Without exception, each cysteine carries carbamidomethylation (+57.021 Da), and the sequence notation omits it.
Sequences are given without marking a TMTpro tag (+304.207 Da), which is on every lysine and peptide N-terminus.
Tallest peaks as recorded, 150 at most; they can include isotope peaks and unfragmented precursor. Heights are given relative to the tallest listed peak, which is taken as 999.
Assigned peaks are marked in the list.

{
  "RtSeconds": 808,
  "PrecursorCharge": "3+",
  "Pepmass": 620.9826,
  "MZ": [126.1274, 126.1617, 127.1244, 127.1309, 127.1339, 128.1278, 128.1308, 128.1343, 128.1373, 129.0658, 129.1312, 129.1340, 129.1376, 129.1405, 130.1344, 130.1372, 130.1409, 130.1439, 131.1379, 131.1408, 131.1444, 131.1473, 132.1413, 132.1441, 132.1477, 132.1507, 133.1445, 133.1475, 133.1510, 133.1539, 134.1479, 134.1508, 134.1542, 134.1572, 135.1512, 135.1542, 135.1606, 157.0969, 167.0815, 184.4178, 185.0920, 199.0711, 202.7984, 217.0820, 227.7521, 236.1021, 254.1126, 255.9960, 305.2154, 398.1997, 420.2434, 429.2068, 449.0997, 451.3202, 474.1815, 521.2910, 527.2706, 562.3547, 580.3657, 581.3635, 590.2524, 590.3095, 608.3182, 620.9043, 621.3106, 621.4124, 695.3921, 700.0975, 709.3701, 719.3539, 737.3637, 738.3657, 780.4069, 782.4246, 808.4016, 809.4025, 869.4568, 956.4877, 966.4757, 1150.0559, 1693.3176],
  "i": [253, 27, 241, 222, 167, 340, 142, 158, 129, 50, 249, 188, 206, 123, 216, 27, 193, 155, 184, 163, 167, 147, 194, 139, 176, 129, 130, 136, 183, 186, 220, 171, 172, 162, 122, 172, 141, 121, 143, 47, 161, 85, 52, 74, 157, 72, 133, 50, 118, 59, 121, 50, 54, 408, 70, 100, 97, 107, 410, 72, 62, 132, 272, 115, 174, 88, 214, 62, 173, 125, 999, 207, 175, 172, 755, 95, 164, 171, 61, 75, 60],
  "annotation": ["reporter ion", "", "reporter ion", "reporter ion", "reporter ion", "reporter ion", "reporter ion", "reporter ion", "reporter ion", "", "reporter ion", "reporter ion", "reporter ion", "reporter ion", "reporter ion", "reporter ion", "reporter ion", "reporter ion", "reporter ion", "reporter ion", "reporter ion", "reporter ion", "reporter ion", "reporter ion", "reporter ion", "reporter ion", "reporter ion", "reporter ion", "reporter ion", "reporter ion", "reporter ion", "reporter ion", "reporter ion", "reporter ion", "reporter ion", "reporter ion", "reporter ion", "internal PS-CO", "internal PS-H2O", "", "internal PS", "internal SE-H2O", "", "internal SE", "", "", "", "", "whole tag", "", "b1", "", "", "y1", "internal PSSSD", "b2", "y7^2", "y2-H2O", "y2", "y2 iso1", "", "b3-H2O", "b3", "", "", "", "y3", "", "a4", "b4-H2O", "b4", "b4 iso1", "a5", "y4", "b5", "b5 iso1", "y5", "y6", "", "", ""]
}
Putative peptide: DTSEAPSSSDEK
Estimated confidence: 99%
Molecular formula: C64[13C]14H127N15[15N]4O32
Calculated monoisotopic mass: 1859.9246 Da
Precursor error: +0.8 ppm
Matched intensity: 89%
Cleavages seen: 11 of 11
Species: Homo sapiens
Measured neutral mass: 1859.926 Da
Order not fixed by the main ion series: none

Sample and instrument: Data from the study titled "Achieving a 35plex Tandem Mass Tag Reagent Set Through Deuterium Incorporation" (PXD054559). Taxonomy: Homo sapiens. Sample details: material: cells. Digested with trypsin. Spectra were acquired by HCD fragmentation.